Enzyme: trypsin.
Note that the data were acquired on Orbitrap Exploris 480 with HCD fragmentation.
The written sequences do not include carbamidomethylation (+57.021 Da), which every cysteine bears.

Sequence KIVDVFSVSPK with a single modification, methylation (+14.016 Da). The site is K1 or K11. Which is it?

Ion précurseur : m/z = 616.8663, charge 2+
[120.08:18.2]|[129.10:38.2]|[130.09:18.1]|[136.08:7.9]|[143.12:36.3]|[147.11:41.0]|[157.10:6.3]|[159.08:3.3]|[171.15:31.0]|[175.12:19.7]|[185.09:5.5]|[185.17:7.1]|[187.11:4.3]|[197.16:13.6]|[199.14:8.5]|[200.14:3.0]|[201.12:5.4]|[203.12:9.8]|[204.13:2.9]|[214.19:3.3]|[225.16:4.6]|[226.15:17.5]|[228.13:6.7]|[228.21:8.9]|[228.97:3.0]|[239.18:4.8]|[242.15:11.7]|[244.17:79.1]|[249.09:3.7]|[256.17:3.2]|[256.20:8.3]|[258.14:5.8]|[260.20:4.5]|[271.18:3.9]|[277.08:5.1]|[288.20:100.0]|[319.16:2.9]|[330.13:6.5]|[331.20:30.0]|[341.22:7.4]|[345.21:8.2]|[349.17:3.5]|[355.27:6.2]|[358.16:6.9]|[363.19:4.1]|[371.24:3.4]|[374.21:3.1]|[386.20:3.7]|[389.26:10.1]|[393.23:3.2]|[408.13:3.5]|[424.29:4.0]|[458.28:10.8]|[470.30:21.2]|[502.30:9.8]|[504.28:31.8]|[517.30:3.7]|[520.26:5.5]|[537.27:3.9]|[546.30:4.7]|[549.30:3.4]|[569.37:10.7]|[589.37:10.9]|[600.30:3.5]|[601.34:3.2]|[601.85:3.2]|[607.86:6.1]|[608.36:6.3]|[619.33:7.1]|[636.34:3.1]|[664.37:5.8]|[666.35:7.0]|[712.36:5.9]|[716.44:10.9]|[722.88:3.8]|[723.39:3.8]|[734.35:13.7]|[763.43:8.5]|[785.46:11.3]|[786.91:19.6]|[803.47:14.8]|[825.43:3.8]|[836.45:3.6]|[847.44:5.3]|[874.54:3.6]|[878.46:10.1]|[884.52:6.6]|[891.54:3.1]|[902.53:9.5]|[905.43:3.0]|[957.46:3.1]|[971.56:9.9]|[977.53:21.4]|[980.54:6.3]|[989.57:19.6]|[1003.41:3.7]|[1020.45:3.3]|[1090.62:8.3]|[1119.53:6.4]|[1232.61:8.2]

Answer: K1 (K[Methyl]IVDVFSVSPK). The fragment evidence, y1 at 147.11, y2 at 244.17 and y3 at 331.20, agrees with K1 but not with K11.

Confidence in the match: 90%
Peak assignments: y1 = 147.11; y2 = 244.17; y3 = 331.20; y5 = 517.30; y6 = 664.37; y7 = 763.43; y8 = 878.46; y9 = 977.53; y10 = 1090.62; b2 = 256.20; b3 = 355.27; b4 = 470.30; b5 = 569.37; b6 = 716.44; b7 = 803.47; b8 = 902.53; b9 = 989.57; y1-H2O = 129.10; y1-NH3 = 130.09; y2-H2O = 226.15; b2-NH3 = 239.18; b7-H2O = 785.46; b7-H2O²⁺ = 393.23; b8-H2O = 884.52; b9-H2O = 971.56; a2 = 228.21; a8 = 874.54; precursor-H2O²⁺ = 607.86; precursor-NH3²⁺ = 608.36; imm. F = 120.08